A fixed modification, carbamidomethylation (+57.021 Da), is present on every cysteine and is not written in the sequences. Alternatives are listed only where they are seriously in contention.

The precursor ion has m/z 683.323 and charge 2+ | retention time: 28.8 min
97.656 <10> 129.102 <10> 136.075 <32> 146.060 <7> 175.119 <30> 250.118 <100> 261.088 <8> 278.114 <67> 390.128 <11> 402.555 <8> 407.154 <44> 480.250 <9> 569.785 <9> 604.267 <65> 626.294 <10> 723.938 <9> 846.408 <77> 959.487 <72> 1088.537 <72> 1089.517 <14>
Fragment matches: y1 +R (175.119), y5 (604.267), y6 +K[GG] (846.408), y7 +I (959.487), y7(2+) (480.250), y8 +E (1088.537), y9(2+) +Y (626.294), b2 +NY (278.114), b3 +E (407.154), b2-NH3 (261.088), b3-NH3 (390.128), a2 (250.118), imm Y (136.075)
Sequence: NYEIK[GG]NEADR
Confidence in the match: 0.99
Next best: nothing close
Calculated mass: 1364.6321 Da; Explained intensity: 90%; Cleavages seen: 6 of 9; From protein: Actin-related protein 2/3 complex subunit 3 (Arpc3, Q9JM76); Species: Mus musculus; Observed mass: 1364.631 Da

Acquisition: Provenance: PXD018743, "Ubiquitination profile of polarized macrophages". In terms of species, the sample is from Mus musculus. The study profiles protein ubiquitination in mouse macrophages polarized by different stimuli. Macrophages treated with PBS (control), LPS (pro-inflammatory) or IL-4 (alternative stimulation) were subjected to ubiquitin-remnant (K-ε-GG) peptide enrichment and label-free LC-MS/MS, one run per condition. The proteins had been digested by trypsin. Fragmentation was carried out by HCD, with Q Exactive as the instrument.